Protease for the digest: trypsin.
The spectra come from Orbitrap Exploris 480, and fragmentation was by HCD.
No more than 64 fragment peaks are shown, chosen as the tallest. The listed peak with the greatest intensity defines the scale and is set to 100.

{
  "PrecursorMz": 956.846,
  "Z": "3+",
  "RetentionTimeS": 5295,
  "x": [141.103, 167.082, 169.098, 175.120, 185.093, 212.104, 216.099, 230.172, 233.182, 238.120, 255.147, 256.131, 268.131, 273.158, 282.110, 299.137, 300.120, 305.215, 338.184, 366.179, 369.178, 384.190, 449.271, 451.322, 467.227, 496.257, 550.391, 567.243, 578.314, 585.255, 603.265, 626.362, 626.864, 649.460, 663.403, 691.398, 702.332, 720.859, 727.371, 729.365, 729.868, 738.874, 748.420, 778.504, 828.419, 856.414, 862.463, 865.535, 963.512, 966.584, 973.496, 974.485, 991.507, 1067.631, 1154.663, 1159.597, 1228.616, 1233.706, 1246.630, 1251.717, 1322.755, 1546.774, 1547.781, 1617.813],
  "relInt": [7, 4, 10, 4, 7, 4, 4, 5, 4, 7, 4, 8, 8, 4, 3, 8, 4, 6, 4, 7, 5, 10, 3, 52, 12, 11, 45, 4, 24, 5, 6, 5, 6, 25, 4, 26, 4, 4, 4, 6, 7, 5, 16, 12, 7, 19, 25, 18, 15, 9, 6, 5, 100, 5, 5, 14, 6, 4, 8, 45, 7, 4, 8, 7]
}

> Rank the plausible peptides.
[TMTpro]-GSELGNEPASQTAAPSTTSEVVK[TMTpro]
Conf.: high, 99%

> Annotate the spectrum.
b7 at 991.507, y1 at 451.322, y9 at 1251.717, y2 at 550.391, b4 at 691.398, y3 at 649.460, b6 at 862.463, b3 at 578.314, y5 at 865.535, b5 at 748.420, a7 at 963.512, b9 at 1159.597, y4 at 778.504, internal-PA at 169.098, internal-PASQ at 384.190, y6 at 966.584, internal-PAS at 256.131, b10 at 1246.630, b14 at 1617.813, internal-PAS-H2O at 238.120, internal-PS at 185.093, internal-PA-CO at 141.103, y10 at 1322.755, internal-PSTTSE at 603.265, y9++ 13C at 626.864, b10-H2O at 1228.616, whole tag at 305.215, b7-H2O at 973.496, y8 at 1154.663, y7 at 1067.631, b7-NH3 at 974.485, y9++ at 626.362, internal-PS-H2O at 167.082, y9-H2O at 1233.706, b13 at 1546.774, internal-SQ at 216.099, a4 at 663.403, b2 at 449.271